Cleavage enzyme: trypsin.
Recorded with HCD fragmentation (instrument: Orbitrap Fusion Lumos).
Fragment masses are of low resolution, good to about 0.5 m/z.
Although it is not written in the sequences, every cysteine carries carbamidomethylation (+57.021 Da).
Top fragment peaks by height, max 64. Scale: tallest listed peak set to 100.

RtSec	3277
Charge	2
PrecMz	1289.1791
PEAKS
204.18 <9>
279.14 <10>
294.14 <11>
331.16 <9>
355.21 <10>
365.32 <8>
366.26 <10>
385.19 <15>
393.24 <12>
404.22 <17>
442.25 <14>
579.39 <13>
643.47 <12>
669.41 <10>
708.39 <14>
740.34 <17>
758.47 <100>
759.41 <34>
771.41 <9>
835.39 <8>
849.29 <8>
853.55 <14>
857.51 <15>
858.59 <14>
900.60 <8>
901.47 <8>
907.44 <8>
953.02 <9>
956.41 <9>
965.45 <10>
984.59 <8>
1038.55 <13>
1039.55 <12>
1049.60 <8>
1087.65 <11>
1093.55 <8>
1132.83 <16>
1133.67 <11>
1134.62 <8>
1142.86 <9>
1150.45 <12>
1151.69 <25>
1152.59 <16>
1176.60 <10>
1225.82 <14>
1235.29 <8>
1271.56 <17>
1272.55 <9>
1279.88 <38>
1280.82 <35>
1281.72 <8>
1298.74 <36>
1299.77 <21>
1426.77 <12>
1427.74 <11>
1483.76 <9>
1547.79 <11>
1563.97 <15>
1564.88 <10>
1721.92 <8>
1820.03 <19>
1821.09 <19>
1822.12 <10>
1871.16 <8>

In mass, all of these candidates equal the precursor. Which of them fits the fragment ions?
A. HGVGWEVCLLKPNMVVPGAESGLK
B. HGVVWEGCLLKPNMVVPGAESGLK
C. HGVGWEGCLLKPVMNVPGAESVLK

(B)
Matched b and y ions: 14 for A, 18 for B and 4 for C.

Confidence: very high, 99%
Ions assigned:
| m/z | ion |
|---|---|
| 294.14 | b(3) |
| 365.32 | a(4) |
| 393.24 | b(4) |
| 404.22 | y(4) |
| 579.39 | b(5) |
| 643.47 | y(7)-H2O |
| 708.39 | b(6) |
| 758.47 | y(8) |
| 759.41 | y(8) isotope |
| 857.51 | y(9) |
| 907.44 | b(8)-H2O |
| 1038.55 | b(9) |
| 1087.65 | y(11) |
| 1142.86 | y(21)++ |
| 1151.69 | b(10) |
| 1152.59 | b(10) isotope |
| 1298.74 | y(13) |
| 1299.77 | y(13) isotope |
| 1426.77 | y(14) |
| 1427.74 | y(14) isotope |
| 1820.03 | b(16) |
| 1821.09 | b(16) isotope |